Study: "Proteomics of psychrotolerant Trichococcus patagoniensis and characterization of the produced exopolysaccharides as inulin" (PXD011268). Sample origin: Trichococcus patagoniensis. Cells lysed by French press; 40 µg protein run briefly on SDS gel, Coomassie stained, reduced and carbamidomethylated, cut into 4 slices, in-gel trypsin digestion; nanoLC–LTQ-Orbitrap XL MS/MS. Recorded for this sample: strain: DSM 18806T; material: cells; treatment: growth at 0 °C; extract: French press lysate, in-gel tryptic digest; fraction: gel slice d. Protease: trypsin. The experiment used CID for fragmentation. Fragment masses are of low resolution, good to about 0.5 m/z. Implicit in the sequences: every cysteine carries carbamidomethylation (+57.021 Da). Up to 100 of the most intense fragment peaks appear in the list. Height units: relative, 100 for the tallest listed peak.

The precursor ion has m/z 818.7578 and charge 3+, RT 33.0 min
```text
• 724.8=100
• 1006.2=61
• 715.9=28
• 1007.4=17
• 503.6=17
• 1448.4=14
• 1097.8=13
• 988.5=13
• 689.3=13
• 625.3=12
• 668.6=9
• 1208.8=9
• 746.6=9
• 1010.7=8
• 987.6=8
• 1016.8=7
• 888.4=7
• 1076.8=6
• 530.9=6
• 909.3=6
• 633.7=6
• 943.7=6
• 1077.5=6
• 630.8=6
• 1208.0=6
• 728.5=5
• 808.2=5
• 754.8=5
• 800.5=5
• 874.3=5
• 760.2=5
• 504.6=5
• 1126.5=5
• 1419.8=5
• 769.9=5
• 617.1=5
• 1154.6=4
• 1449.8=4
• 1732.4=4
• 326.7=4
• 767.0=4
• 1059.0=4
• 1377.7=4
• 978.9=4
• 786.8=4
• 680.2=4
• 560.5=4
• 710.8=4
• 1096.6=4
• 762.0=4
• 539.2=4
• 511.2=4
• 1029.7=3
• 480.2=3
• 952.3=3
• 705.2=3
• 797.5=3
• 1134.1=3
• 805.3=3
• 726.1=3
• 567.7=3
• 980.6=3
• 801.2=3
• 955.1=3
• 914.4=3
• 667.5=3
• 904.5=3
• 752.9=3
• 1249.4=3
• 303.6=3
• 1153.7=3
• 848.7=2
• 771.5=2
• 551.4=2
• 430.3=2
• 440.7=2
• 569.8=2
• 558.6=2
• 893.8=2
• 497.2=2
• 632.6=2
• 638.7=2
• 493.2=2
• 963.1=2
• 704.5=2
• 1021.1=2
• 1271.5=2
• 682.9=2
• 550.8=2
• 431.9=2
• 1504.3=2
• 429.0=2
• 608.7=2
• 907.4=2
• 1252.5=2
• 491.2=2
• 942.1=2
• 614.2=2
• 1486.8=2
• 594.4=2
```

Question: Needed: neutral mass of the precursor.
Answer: In daltons, 2453.252, from (m/z − 1.00728) × 3.

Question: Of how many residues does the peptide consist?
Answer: Residues: 23.

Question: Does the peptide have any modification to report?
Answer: Yes - oxidation on M11.

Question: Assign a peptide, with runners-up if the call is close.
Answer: LGADHPLIGLM[Oxidation]DQAPTEQAGYLK
Certainty: confident, 99%

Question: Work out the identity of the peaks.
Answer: {"724.8": "b14 2+", "1006.2": "y9", "715.9": "b14-H2O 2+", "1007.4": "y9 isotope", "503.6": "y9 2+", "1448.4": "b14", "1097.8": "b21 2+", "689.3": "b13 2+", "625.3": "b12 2+", "888.4": "b17 2+", "909.3": "y8", "808.2": "y7", "874.3": "b9", "1154.6": "b22 2+", "480.2": "y4", "952.3": "b18 2+", "567.7": "b11 2+", "1249.4": "b12"}

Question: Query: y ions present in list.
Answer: y4, y7, y8 and y9.

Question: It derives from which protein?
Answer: ATP phosphoribosyltransferase regulatory subunit (C8U37_12037, A0A2T5IDA1), residues 174 to 196.

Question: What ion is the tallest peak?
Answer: At m/z 724.8 the ion is b14 2+, which denotes the first 14 residues (LGADHPLIGLMDQA), charge 2+.